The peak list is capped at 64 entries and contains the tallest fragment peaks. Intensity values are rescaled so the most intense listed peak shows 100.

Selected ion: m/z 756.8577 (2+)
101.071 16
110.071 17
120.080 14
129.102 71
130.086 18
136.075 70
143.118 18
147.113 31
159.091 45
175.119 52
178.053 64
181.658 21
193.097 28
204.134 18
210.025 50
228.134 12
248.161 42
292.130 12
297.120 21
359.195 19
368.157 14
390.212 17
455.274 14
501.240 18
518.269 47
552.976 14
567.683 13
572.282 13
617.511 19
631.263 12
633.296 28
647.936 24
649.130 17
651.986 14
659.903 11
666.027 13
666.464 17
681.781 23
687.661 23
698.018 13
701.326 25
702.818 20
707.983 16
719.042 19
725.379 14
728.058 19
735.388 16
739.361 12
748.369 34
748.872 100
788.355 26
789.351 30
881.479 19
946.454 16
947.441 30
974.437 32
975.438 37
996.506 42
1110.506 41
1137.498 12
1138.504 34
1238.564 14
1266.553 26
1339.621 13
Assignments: 147.11 y1 +K; 248.16 y2 +T; 501.24 b4; 572.28 b5 +A; 701.33 b6 +E; 788.36 b7 +S; 974.44 b8 +W; 1137.50 b9 +Y; 129.10 y1-H2O; 130.09 y1-NH3; 359.20 y3-NH3; 101.07 immonium Q; 136.08 immonium Y; 159.09 immonium W; 975.44 b8 13C
Likeliest peptide: SRAE(+57.02)AESWYQTK
Posterior probability: 50%
Close rivals: (+57.02)-SRAEAESWYQTK 10%; something else 40%
These differ only in where the modification sits.

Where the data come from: This one is from Mus musculus. Sample details: material: keratinocytes; genotype: Cre-inducible TurboID-MAP3K1 transgenic. Proteolysis: trypsin. Recorded with HCD fragmentation (instrument: Orbitrap Eclipse).